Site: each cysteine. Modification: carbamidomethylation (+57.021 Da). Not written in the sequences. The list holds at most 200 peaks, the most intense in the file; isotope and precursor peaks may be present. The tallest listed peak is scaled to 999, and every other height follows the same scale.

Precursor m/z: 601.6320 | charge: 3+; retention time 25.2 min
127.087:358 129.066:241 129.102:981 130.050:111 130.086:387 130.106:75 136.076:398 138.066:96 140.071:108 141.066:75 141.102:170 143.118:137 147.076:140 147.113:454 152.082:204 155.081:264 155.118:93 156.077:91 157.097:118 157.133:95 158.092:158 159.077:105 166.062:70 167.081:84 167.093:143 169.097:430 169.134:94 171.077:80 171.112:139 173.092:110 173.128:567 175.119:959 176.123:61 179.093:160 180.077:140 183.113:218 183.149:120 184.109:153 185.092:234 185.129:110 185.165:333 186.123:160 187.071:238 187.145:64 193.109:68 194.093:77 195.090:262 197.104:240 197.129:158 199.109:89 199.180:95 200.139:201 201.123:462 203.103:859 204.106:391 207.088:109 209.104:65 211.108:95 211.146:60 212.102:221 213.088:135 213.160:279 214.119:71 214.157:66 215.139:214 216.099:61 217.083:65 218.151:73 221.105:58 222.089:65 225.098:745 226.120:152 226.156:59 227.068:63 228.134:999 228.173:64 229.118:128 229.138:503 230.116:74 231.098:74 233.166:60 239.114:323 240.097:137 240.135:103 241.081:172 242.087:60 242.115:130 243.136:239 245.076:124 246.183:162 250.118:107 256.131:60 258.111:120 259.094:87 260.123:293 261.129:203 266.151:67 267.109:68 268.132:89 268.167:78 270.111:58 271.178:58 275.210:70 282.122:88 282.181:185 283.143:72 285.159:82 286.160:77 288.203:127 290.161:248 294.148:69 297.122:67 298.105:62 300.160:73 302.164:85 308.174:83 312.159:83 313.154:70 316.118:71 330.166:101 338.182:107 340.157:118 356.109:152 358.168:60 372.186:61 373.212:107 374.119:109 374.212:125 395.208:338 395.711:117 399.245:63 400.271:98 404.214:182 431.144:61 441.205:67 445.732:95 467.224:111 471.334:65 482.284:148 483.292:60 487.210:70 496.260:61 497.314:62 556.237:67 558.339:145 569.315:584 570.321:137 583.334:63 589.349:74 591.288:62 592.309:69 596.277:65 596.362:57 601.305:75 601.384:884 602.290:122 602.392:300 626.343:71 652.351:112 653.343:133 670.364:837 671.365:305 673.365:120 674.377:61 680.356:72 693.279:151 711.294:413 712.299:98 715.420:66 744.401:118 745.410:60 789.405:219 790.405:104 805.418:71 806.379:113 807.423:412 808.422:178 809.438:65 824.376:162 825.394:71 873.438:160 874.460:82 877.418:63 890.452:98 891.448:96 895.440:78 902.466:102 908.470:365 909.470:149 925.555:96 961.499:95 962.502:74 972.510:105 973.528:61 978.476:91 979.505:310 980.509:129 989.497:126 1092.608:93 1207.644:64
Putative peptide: HSLEEDLATHTSGHLR (confidence 99%)
Formula: C75H119N25O27; Calculated monoisotopic mass: 1801.8707 Da; Error: +1.9 ppm; Backbone bonds with an ion: 12 of 15; Measured neutral mass: 1801.874 Da
Explained peaks: 175.119 -> y1, 288.203 -> y2, 482.284 -> y4, 569.315 -> y5, 285.159 -> y5++, 670.364 -> y6, 807.423 -> y7, 404.214 -> y7++, 908.470 -> y8, 979.505 -> y9, 225.098 -> b2, 338.182 -> b3, 467.224 -> b4, 711.294 -> b6, 824.376 -> b7, 158.092 -> y1-NH3, 271.178 -> y2-NH3, 652.351 -> y6-H2O, 653.343 -> y6-NH3, 789.405 -> y7-H2O, 395.208 -> y7-H2O++, 890.452 -> y8-H2O, 445.732 -> y8-H2O++, 961.499 -> y9-H2O, 207.088 -> b2-H2O, 693.279 -> b6-H2O, 197.104 -> a2, 282.122 -> internal SGH, 308.174 -> internal GHL, 330.166 -> internal SLE, 356.109 -> internal EED-H2O, 374.119 -> internal EED, 176.123 -> y1 iso1, 395.711 -> y7-H2O++ iso1, 570.321 -> y5 iso1, 671.365 -> y6 iso1, 712.299 -> b6 iso1, 790.405 -> y7-H2O iso1, 808.422 -> y7 iso1, 891.448 -> y8-H2O iso1, 909.470 -> y8 iso1, 962.502 -> y9-H2O iso1, 980.509 -> y9 iso1

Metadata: The digestion used trypsin. The spectra were recorded with HCD fragmentation.